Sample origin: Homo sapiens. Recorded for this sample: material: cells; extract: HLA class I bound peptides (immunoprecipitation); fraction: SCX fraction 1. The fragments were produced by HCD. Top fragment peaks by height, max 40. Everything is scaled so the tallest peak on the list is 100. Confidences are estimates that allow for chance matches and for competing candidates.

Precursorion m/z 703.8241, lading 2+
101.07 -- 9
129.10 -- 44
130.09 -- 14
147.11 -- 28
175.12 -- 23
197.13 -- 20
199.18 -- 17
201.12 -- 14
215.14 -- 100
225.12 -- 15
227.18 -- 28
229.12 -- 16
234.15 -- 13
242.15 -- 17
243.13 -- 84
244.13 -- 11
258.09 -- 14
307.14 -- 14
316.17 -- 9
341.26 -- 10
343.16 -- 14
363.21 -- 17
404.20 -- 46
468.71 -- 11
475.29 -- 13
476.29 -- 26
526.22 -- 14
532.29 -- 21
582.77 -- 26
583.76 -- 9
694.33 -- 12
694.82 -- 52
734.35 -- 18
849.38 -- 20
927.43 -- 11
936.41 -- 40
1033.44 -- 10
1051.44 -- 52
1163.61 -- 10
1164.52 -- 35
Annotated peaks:
y(1)+ +K 147.11
y(2)+ +C[+57.0215] 307.14
y(3)+ +P 404.20
y(4)+ +K 532.29
y(6)+ +SD 734.35
y(7)+ +D 849.38
y(8)+ +S 936.41
y(8)++ 468.71
y(9)+ +D 1051.44
y(9)++ 526.22
y(10)+ +L 1164.52
y(10)++ 582.77
b(2)+ +EL 243.13
y(1)-H2O+ 129.10
y(1)-NH3+ 130.09
y(9)-H2O+ 1033.44
b(2)-H2O+ 225.12
a(2)+ 215.14
prec-H2O++ 694.82
int LL-CO 199.18
int LD-CO 201.12
int LL 227.18
int LD 229.12
int PC[+57.0215] 258.09
Ranked matches:
1) ELLDSDSDKPC[+57.0215]K 99%
Modifications: carbamidomethylation on C11; Chemical formula: C57H95N15O24S; Source protein: Nucleosome-remodeling factor subunit BPTF (BPTF, Q12830); Position in protein: 1127-1138; Organism: Homo sapiens